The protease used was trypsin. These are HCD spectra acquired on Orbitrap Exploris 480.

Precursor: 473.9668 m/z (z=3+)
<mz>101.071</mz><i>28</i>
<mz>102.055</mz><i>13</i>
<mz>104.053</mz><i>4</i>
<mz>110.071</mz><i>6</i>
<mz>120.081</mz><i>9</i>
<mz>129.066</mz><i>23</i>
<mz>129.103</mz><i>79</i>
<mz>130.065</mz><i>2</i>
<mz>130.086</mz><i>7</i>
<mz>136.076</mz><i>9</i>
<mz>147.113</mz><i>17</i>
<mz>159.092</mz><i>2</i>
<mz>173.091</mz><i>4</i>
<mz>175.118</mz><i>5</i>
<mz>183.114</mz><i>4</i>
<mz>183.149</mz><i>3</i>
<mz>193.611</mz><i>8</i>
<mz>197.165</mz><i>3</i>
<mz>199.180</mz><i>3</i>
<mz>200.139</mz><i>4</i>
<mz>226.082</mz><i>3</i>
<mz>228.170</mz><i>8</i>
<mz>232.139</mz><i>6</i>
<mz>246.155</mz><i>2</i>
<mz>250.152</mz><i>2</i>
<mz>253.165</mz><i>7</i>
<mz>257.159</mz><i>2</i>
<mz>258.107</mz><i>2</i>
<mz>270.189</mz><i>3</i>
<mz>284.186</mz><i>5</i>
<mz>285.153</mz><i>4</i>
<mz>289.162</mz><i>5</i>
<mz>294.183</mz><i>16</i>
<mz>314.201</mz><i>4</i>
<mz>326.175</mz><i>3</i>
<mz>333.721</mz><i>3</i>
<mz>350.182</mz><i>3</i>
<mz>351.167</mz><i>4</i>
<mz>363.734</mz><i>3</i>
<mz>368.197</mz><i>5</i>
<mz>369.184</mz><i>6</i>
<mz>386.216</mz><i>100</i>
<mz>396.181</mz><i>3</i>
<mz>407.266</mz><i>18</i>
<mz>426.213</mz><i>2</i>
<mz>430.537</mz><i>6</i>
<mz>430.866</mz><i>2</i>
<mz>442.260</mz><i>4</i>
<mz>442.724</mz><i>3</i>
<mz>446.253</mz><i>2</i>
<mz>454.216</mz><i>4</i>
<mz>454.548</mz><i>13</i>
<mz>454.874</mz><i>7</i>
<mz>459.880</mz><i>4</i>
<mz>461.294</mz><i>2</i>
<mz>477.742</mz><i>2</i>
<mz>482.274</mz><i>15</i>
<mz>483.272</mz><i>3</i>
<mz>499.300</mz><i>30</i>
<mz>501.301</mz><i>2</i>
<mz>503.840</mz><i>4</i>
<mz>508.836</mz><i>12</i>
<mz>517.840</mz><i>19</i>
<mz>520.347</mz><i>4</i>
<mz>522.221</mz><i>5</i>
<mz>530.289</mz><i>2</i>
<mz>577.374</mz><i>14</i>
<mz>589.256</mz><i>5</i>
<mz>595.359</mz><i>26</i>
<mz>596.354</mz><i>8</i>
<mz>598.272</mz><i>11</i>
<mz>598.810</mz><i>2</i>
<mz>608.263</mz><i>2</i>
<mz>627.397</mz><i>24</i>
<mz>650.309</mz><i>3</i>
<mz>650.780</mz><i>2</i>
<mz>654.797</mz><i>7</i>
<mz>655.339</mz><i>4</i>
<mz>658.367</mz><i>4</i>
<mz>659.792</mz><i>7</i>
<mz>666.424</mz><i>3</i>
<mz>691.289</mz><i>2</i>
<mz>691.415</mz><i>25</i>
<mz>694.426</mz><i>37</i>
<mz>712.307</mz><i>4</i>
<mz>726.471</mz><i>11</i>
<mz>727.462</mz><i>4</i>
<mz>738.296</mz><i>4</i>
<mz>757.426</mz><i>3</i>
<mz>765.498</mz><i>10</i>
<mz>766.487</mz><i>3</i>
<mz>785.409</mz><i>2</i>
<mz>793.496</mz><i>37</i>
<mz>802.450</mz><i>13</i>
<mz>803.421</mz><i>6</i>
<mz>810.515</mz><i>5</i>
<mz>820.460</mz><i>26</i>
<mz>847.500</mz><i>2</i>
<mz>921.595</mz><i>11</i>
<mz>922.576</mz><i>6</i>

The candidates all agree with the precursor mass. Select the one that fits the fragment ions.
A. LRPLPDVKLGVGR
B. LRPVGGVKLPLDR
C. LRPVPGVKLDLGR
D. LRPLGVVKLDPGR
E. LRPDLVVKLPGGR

It is E, LRPDLVVKLPGGR. Matched fragment ions of the b and y series: 4 for A, 2 for B, 3 for C, 3 for D and 19 for E.

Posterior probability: 0.99
Interpreted peaks:
175.118: y1
193.611: y4++
228.170: internal VK
232.139: y2
250.152: y5++
253.165: b2-NH3
270.189: b2
289.162: y3
314.201: y6++
363.734: y7++
369.184: y4-NH3
386.216: y4
461.294: b8++
482.274: b4
499.300: y5
508.836: b9-H2O++
517.840: b9++
595.359: b5
627.397: y6
694.426: b6
726.471: y7
765.498: a7
793.496: b7
921.595: b8
Probable co-eluting peptide: GAENGILFK (2+, m/z 474.76): b2 129.066, y1 147.113, b3 258.107, y2 294.183, y3 407.266, y4 520.347, y5 577.374, b7 655.339, y6 691.415, y7 820.460